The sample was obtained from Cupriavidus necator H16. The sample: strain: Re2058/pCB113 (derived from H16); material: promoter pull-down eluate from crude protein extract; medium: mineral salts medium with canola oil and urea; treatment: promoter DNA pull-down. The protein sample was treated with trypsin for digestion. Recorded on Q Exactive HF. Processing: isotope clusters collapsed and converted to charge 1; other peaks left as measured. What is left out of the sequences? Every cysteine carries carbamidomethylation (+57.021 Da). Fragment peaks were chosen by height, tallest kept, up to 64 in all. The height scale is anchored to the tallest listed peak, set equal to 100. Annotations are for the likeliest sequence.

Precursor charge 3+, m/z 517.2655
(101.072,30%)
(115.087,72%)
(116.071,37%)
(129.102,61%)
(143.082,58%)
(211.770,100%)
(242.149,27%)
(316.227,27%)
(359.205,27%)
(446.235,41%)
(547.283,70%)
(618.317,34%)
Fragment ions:
y1 +P 116.07
y3 +SR 359.21
y4 +S 446.24
y5 +T 547.28
y6 +A 618.32
b2 +AA 143.08
a2 115.09
LQ internal 242.15
imm. Q 101.07
Top candidate: AALQTSTTGTATSSRP, fairly confident
Elemental formula: C62H108N20O26 | Monoisotopic mass: 1548.7744 Da | Intensity explained: 68% | Measured neutral mass: 1548.775 Da | Order not shown by the fragments: L3-T10, S14-R15